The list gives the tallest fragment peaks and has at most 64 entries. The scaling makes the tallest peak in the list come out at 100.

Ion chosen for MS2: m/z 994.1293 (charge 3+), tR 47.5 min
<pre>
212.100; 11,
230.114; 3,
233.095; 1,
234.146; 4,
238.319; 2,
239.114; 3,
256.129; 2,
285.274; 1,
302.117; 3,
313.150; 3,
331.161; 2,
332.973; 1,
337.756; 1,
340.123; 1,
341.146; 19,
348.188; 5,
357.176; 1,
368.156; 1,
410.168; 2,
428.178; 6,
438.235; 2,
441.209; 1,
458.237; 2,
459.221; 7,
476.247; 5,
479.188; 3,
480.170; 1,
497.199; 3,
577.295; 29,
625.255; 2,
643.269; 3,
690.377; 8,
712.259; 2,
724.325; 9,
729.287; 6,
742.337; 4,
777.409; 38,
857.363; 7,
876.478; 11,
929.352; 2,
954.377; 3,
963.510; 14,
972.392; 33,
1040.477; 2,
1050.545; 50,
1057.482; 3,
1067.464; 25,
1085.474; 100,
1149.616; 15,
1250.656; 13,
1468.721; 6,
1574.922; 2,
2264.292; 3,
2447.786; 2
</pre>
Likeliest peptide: HTESSTVDDLPNESSMTVSSVSITQNSK, 0.99
Formula: C120H198N34O52S
Theoretical neutral mass: 2979.3615 Da
Precursor error: +1.5 ppm
Explained intensity: 88%
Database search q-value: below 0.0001
Protein match: Putative vacuolar protein sorting 26, vps26 (A0A3Q0KV94)
Protein's organism: Schistosoma mansoni
Order not fixed by the main ion series: H1-T2, S4-T6, P11-S14, S15-M16, S27-K28
Fragment matches: {"230.114": "y4-17(2+)", "233.095": "internal MT", "234.146": "y2", "239.114": "b2", "331.161": "y3-17", "341.146": "internal PNE", "348.188": "y3", "368.156": "b3", "428.178": "internal PNES", "458.237": "y4-18", "459.221": "y4-17", "476.247": "y4", "577.295": "y5", "625.255": "b6-18", "643.269": "b6", "690.377": "y6", "724.325": "b7-18", "742.337": "b7", "777.409": "y7", "857.363": "b8", "876.478": "y8", "954.377": "b9-18", "963.510": "y9", "972.392": "b9", "1050.545": "y10", "1057.482": "a10", "1067.464": "b10-18", "1085.474": "b10", "1149.616": "y11", "1250.656": "y12", "1468.721": "y14"}

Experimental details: Taxon: Schistosoma mansoni. Sample conditions: material: esophageal fragment; time: adult, 45 days after mouse infection. The protease used was trypsin.